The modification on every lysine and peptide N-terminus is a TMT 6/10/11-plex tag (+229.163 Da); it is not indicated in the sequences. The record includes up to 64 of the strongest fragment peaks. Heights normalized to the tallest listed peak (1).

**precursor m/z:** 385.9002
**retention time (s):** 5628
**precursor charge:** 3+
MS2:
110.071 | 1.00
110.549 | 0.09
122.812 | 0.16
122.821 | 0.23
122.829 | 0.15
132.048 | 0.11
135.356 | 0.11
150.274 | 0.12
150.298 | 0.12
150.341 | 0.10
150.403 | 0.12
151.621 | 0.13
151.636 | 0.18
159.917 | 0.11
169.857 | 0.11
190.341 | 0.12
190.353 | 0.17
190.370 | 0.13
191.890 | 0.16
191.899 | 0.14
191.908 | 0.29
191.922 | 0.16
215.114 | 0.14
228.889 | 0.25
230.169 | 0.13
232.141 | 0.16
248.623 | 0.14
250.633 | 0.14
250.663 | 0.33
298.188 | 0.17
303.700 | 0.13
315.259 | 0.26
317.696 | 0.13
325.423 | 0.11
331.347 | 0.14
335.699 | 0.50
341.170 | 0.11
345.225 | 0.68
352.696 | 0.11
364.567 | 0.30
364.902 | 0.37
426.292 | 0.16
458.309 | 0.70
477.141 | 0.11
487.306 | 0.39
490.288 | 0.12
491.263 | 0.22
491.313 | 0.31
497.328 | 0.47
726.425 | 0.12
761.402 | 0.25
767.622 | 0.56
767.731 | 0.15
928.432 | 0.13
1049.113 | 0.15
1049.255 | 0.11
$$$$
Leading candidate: IM(ox)AHLLGR 0.95
Mods: oxidation on M2
Formula: C48[13C]4H91N14[15N]O12S
Calculated monoisotopic mass: 1154.6797 Da
Matched intensity: 38%
Bonds covered: 5 of 7
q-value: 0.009
Source protein: Phosphoenolpyruvate-protein phosphotransferase (ptsP, A0AAP8LWJ1)
Taxon: Lacticaseibacillus rhamnosus
Observed mass: 1154.679 Da
Order taken from the database: I1-M2, G7-R8
Labelled peaks:
232.141: y2
345.225: y3
458.309: y4
298.188: y5 2+
490.288: b2
215.114: y2-NH3
426.292: b2-CH4SO
497.328: b3-CH4SO
315.259: a1
364.567: precursor-CH4SO 3+
110.071: Imm-H
230.169: tag ion
364.902: precursor-CH4SO 3+ 13C

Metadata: The sample under study is from Lacticaseibacillus rhamnosus. Recorded for this sample: strain: BS-Pro-8 (KCTC 15876BP); material: bacterial vesicles (extracellular vesicles and cell-derived vesicles, pooled); method: TMT 6-plex, nano-LC C18, Orbitrap Exploris 480; tmt channels: extracellular vesicles and cell-derived vesicles. Enzymatic digestion was performed using trypsin. Ions fragmented via HCD.